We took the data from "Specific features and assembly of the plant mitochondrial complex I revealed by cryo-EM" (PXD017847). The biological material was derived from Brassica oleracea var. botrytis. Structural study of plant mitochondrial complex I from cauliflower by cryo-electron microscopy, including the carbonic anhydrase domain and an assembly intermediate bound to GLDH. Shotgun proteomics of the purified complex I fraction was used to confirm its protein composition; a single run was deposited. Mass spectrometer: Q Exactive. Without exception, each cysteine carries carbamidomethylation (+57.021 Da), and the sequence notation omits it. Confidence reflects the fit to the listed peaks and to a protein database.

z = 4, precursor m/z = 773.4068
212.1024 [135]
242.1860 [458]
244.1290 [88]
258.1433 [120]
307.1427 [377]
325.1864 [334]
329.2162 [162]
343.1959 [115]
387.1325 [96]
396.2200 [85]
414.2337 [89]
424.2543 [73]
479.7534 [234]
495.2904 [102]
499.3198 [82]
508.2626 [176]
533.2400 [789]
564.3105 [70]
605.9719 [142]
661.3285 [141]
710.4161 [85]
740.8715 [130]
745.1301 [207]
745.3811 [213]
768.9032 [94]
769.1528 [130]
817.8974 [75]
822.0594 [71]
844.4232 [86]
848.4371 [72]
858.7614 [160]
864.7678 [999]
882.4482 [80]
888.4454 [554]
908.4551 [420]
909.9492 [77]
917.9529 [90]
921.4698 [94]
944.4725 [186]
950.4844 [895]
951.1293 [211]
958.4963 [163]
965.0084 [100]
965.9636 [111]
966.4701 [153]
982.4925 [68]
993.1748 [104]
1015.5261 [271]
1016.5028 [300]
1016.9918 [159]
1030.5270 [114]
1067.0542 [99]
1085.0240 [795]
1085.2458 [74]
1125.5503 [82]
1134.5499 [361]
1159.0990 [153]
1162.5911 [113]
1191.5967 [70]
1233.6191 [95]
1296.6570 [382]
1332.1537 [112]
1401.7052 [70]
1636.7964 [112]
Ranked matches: {"IKSVAPNLVHTDEREPAAFGPSLKPECK": "99%"}
Modifications: only the fixed ones; Calculated mass: 3089.5968 Da; Precursor error: +0.4 ppm; Matched intensity: 84%; Cleavages seen: 20 of 27; Observed mass: 3089.598 Da; Order not shown by the fragments: P6-N7, E13-E15, P16-A17, P21-S22, P25-E26, C27-K28
Fragment ions: 212.1024 PN internal, 242.1860 b2, 258.1433 SVA internal, 307.1427 y2, 325.1864 PNL internal, 329.2162 b3, 387.1325 PEC internal, 396.2200 APNL internal, 424.2543 PNLV internal, 479.7534 y8²⁺, 499.3198 b5, 508.2626 y9²⁺, 533.2400 y4, 605.9719 y16³⁺, 661.3285 y5, 710.4161 b7, 745.1301 y27⁴⁺, 745.3811 y27⁴⁺ 13C, 768.9032 precursor-H2O⁴⁺, 769.1528 precursor-NH3⁴⁺, 844.4232 y7-NH3, 864.7678 y23³⁺, 888.4454 y24³⁺, 908.4551 y16²⁺, 921.4698 y25³⁺, 950.4844 y26³⁺, 958.4963 y8, 965.0084 b18²⁺, 965.9636 y17²⁺, 966.4701 y17²⁺ 13C, 993.1748 y27³⁺, 1015.5261 y9, 1016.5028 y18²⁺, 1016.9918 y18²⁺ 13C, 1067.0542 b20²⁺, 1085.0240 y19²⁺, 1125.5503 y20-H2O²⁺, 1134.5499 y20²⁺, 1159.0990 b22²⁺, 1162.5911 y10, 1233.6191 y11, 1296.6570 y23²⁺, 1332.1537 y24²⁺, 1401.7052 y13